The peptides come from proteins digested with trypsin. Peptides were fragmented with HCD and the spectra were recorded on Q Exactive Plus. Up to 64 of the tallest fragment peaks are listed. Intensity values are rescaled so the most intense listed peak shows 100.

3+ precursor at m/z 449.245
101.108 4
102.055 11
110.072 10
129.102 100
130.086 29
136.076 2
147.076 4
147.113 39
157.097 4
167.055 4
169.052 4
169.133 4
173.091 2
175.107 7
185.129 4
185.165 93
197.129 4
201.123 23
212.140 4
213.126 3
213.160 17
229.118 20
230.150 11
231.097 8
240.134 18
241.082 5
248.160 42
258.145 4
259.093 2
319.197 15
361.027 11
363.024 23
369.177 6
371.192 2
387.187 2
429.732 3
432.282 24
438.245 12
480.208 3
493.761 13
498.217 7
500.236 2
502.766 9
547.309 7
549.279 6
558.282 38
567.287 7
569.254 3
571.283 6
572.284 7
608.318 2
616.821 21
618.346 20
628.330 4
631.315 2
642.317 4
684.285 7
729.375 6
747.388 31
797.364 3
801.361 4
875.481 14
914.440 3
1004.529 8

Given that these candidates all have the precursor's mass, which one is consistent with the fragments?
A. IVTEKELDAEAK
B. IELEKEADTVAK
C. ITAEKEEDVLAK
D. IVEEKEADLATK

D

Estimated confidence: 99%
Peaks accounted for: immonium K = 101.108 | immonium E = 102.055 | y(1)-H2O = 129.102 | y(1)-NH3 = 130.086 | y(1) = 147.113 | int(AT) = 173.091 | int(LA) = 185.129 | a(2) = 185.165 | int(VE-CO) = 201.123 | b(2) = 213.160 | int(VE) = 229.118 | y(2)-H2O = 230.150 | int(EE-CO) = 231.097 | int(EK-H2O) = 240.134 | int(EE-H2O) = 241.082 | y(2) = 248.160 | int(EK) = 258.145 | int(EE) = 259.093 | y(3) = 319.197 | int(EEK-H2O) = 369.177 | int(ADLA) = 371.192 | int(EEK) = 387.187 | y(8)-NH3^2 = 429.732 | y(4) = 432.282 | y(8)^2 = 438.245 | y(9)-H2O^2 = 493.761 | y(9)^2 = 502.766 | y(5) = 547.309 | y(10)-H2O^2 = 558.282 | y(10)^2 = 567.287 | y(11)^2 = 616.821 | y(6) = 618.346 | y(7)-H2O = 729.375 | y(7) = 747.388 | y(8) = 875.481 | b(8) = 914.440 | y(9) = 1004.529